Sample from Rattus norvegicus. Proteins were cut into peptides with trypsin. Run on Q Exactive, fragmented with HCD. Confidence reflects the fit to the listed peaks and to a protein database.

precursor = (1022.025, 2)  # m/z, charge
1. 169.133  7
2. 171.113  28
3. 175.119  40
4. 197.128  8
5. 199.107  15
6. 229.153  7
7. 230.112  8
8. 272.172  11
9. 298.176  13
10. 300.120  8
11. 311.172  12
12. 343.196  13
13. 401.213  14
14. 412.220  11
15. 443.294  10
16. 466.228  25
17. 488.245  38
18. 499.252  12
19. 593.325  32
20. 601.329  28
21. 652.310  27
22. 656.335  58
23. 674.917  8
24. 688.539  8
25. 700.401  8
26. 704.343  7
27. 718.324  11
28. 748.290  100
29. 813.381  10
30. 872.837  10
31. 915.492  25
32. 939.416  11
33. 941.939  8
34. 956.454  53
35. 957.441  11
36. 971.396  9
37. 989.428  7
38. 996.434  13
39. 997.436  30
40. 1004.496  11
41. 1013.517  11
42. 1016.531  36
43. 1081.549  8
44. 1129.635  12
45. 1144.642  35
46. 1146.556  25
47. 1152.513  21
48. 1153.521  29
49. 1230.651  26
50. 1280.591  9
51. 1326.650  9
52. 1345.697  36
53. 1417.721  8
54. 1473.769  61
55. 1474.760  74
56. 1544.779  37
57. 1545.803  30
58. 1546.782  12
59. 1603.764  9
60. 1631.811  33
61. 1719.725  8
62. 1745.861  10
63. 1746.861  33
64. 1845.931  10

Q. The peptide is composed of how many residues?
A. Peptide length = 20 residues.

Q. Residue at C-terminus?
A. R (arginine).

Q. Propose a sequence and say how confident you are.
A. TPVNSAGADTLTTNVISPER
Conf.: 99%
Next best: -

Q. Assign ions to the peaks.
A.
171.113 a2+
175.119 y1+
199.107 b2+
298.176 b3+
311.172 internal-PVN
401.213 y3+
412.220 b4+
488.245 y4+
499.252 b5+
601.329 y5+
700.401 y6+
813.381 b9+
915.492 y8+
1013.517 p-NH3++
1016.531 y9+
1129.635 y10+
1230.651 y11+
1345.697 y12+
1473.769 y14+
1544.779 y15+
1631.811 y16+
1745.861 y17+

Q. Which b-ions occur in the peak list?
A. b2, b3, b4, b5 and b9.

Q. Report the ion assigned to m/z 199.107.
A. m/z 199.107 is assigned as b2+, that is, the first 2 residues (TP), charge 1+.

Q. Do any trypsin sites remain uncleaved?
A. Count: 0.

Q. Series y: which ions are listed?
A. y1, y3, y4, y5, y6, y8, y9, y10, y11, y12, y14, y15, y16 and y17.